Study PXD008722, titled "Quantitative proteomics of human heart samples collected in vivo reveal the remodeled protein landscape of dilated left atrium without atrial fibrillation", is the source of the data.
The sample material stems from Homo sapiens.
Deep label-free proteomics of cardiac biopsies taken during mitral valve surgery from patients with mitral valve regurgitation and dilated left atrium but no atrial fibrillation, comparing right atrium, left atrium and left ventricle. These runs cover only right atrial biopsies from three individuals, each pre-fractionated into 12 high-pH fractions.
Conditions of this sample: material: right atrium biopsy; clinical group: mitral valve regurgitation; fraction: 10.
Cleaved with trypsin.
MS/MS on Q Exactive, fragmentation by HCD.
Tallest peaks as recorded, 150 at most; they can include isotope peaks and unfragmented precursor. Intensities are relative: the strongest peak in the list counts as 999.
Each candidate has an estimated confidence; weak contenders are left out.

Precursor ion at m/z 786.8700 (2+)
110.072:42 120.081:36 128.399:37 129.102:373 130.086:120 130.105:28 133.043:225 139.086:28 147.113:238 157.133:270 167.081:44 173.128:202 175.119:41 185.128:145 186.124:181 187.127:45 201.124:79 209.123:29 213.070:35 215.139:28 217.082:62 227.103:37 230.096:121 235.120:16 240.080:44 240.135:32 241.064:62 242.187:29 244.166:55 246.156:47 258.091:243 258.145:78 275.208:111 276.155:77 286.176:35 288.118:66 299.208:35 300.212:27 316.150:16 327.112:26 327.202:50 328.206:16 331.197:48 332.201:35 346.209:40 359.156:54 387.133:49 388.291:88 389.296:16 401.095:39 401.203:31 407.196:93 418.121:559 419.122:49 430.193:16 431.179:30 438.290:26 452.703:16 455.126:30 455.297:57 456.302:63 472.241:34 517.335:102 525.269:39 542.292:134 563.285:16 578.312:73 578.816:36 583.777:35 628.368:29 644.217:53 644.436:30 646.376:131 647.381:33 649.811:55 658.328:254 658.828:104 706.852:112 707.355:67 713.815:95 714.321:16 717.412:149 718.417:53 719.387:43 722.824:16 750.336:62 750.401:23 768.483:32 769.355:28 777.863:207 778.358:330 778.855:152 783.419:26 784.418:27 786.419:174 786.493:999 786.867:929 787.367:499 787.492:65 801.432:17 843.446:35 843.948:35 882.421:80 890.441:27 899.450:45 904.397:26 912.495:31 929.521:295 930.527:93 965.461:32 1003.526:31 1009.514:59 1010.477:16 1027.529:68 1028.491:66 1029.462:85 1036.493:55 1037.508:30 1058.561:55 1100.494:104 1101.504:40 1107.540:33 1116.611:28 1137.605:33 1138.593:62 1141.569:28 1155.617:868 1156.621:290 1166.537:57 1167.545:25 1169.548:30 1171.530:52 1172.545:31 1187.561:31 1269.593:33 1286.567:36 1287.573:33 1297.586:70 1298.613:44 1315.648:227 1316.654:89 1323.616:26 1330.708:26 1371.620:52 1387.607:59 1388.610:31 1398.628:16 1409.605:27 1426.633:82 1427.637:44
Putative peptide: C[Carbamidomethyl]PC[Carbamidomethyl]PEPLRGVMEK (prob. 99%)
Modified residues: carbamidomethylation on C1 and carbamidomethylation on C3 | Bond coverage: 10 of 12 | Protein match: Ubiquitin-conjugating enzyme E2 Z (UBE2Z, Q9H832) | Observed mass: 1571.725 Da | Order not fixed by the main ion series: P6-L7, G9-V10
Labelled peaks:
y1+ 147.113
y2+ 276.155
y3+ 407.196
y5+ 563.285
y6+ 719.387
y8+ 929.521
y9+ 1058.561
y10+ 1155.617
y10++ 578.312
y11+ 1315.648
y11++ 658.328
y12++ 706.852
b2+ 258.091
b3+ 418.121
b5+ 644.217
b10+ 1166.537
b10++ 583.777
b11+ 1297.586
b12+ 1426.633
b12++ 713.815
y1-H2O+ 129.102
y1-NH3+ 130.086
y2-H2O+ 258.145
y8-NH3+ 912.495
y10-H2O+ 1137.605
y10-NH3+ 1138.593
y11-NH3+ 1298.613
y11-NH3++ 649.811
b2-H2O+ 240.080
b12-NH3+ 1409.605
a1+ 133.043
a2+ 230.096
a11+ 1269.593
a12+ 1398.628
precursor-H2O++ 777.863
precursor-NH3++ 778.358
precursor++ 786.867
internal PE 227.103
internal C[Carbamidomethyl]PE 387.133
y1-H2O+ isotope 130.105
b3+ isotope 419.122
y10++ isotope 578.816
y11++ isotope 658.828
y12++ isotope 707.355
b12++ isotope 714.321
precursor-NH3++ isotope 778.855
precursor++ isotope 787.367
y8+ isotope 930.527
y10+ isotope 1156.621
b10+ isotope 1167.545
y11+ isotope 1316.654
b12+ isotope 1427.637